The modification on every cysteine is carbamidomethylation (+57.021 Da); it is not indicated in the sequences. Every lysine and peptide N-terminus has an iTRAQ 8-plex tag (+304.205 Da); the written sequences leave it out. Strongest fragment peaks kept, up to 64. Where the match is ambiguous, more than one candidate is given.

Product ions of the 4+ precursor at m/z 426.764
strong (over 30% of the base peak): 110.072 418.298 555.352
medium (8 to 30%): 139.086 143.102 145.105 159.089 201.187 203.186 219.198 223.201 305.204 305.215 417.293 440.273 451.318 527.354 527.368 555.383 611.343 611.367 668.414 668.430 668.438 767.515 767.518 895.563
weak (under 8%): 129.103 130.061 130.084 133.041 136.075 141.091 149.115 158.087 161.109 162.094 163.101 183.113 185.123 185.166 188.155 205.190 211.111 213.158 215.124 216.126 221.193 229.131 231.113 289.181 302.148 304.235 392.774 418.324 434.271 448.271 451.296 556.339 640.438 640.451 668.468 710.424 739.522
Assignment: LHIVQVVCK
Posterior probability: 99%
Molecular formula: C63[13C]14H134N20[15N]2O18S; Calculated monoisotopic mass: 1703.0378 Da; Share of listed intensity explained: 44%; Bond coverage: 8 of 8; Protein: Chloride intracellular channel protein (CLIC1, A0ABI7Y7D5); Location: 173-181; Organism: Felis catus; Precursor neutral mass: 1703.027 Da
Peak assignments:
m/z 110.072: immonium H
m/z 185.166: int. IV-CO
m/z 213.158: int. IV
m/z 418.298: b1
m/z 451.318: y1
m/z 527.354: a2
m/z 555.352: b2
m/z 611.343: y2
m/z 640.451: a3
m/z 668.438: b3
m/z 710.424: y3
m/z 767.515: b4
m/z 895.563: b5

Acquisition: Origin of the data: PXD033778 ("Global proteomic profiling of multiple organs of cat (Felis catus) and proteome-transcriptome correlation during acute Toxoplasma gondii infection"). Taxonomy: Felis catus. The sample: time: 7 days post-infection. Protease: trypsin. Mass spectrometer used: TripleTOF 5600.